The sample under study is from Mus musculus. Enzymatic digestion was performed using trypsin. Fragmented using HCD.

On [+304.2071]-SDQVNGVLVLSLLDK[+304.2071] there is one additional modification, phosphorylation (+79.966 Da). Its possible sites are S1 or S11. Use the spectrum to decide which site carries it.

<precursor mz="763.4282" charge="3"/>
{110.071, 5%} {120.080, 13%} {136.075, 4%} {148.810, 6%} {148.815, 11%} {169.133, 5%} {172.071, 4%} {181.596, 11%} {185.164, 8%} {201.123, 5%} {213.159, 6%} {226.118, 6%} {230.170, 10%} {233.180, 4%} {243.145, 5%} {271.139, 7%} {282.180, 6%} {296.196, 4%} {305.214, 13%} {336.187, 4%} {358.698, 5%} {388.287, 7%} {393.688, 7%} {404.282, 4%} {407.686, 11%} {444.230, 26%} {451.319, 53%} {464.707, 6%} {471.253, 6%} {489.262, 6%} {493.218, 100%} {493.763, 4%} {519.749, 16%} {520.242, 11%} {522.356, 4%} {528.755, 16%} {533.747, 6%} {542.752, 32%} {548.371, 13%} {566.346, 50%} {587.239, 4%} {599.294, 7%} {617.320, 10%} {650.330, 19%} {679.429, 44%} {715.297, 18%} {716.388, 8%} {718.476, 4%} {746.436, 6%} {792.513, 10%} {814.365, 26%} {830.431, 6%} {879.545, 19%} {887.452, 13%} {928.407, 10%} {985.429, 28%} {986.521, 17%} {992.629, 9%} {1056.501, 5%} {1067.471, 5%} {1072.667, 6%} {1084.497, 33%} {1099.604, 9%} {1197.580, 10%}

Site = S1; peptide = [+304.2071]-S[+79.9663]DQVNGVLVLSLLDK[+304.2071]. The assignment to S1 agrees with b4 at 814.365, b6 at 985.429 and b7 at 1084.497, while the assignment to S11 does not.

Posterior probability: 0.99
Marked peaks: 451.319 = y1 +K[+304.2071], 566.346 = y2 +D, 679.429 = y3 +L, 792.513 = y4 +L, 879.545 = y5 +S, 992.629 = y6 +L, 587.239 = b2 +[+304.2071]-S[+79.9663]D, 715.297 = b3 +Q, 814.365 = b4 +V, 928.407 = b5 +N, 985.429 = b6 +G, 1084.497 = b7 +V, 1197.580 = b8 +L, 489.262 = b2-H3PO4, 617.320 = b3-H3PO4, 716.388 = b4-H3PO4, 830.431 = b5-H3PO4, 887.452 = b6-H3PO4, 986.521 = b7-H3PO4, 1067.471 = b7-NH3, 1099.604 = b8-H3PO4, 1056.501 = a7, 172.071 = internal NG, 185.164 = internal VL-CO, 201.123 = internal LS, 213.159 = internal VL, 271.139 = internal VNG, 305.214 = tag ion